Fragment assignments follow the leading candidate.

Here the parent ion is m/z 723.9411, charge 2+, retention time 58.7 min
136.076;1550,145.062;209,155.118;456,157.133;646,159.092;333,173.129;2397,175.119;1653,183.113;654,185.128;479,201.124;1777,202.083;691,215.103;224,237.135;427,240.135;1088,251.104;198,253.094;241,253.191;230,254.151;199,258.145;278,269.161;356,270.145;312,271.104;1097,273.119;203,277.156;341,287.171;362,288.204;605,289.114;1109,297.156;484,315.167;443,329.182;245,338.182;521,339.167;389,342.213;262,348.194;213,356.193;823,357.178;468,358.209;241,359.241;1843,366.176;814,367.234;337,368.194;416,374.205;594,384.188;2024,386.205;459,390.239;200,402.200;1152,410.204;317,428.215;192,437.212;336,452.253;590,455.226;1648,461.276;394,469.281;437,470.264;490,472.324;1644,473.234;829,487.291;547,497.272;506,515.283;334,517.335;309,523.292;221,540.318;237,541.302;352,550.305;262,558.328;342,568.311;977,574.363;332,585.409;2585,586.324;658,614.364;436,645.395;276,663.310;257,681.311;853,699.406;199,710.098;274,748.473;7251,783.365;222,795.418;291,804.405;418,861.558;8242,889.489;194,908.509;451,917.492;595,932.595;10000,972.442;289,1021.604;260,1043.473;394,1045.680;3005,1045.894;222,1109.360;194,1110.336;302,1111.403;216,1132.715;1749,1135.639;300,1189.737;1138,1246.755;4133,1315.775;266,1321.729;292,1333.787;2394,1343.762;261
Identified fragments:
mz,ion
136.076,immonium Y
145.062,int SG
157.133,int LA-CO
173.129,a2
175.119,y1
183.113,b2-H2O
185.128,int LA
201.124,b2
202.083,int SGG
240.135,b3-H2O
258.145,b3
277.156,int LY
287.171,a4
288.204,y2
289.114,int SGGS
297.156,b4-H2O
315.167,b4
329.182,int GSLA
342.213,y3-NH3
348.194,int ALY
359.241,y3
374.205,a5
384.188,b5-H2O
390.239,int LYL
402.200,b5
461.276,int LALY
472.324,y4
487.291,a6
497.272,b6-H2O
515.283,b6
558.328,a7
568.311,b7-H2O
585.409,y5
586.324,b7
699.406,b8
748.473,y6
861.558,y7
932.595,y8
1045.680,y9
1132.715,y10
1189.737,y11
1246.755,y12
1315.775,y13-H2O
1333.787,y13
Call: LSGGSLALYLLALR
Match confidence: confident, 99%
Modifications: none
Monoisotopic mass: 1445.8606 Da
Precursor error: +4.9 ppm
Intensity explained: 75%
Bonds covered: 13 of 13
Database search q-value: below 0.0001
Order not shown by the fragments: none
Likely co-fragmented peptide: VHTVEDYQAIVDAEWNILYDKLEK [z=4] - b2 237.135, b3 338.182, y4 517.335, y7 908.509, b8 972.442, y9 1135.639

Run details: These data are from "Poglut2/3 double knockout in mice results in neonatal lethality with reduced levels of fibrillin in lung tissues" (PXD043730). Species sampled: Mus musculus. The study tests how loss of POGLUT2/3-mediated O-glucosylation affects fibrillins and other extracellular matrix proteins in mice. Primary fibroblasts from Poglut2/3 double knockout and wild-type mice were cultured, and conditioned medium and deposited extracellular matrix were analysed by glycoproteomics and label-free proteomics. Digestion enzyme: trypsin. Fragmentation: HCD; instrument: Q Exactive.